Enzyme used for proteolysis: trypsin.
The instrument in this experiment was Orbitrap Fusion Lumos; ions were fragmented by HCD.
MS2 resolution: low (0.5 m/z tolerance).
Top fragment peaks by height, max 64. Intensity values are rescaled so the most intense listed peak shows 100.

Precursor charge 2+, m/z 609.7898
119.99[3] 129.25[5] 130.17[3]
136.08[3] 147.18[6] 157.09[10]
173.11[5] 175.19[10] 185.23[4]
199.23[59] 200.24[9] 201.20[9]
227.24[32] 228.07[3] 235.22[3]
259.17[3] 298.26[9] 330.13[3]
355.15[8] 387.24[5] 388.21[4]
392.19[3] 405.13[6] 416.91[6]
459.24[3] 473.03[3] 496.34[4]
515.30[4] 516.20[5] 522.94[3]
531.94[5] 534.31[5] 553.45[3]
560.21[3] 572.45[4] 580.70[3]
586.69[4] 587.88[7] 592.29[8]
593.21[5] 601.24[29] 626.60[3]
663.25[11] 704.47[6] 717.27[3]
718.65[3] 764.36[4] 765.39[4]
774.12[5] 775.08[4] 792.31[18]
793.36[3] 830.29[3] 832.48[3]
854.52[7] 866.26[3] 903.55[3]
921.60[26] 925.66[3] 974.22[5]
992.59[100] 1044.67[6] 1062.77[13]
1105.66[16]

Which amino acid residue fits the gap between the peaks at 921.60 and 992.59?
The separation is 70.99, consistent with alanine (A) at residue mass 71.04.

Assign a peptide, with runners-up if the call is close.
LLAEEEEEEK 99%

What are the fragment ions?
147.18 y1 | 405.13 y3 | 534.31 y4 | 663.25 y5 | 792.31 y6 | 921.60 y7 | 992.59 y8 | 1105.66 y9 | 227.24 b2 | 298.26 b3 | 129.25 y1-18 | 259.17 y2-17 | 387.24 y3-18 | 516.20 y4-18 | 903.55 y7-18 | 199.23 a2 | 793.36 y6 M+1

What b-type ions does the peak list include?
b2 and b3.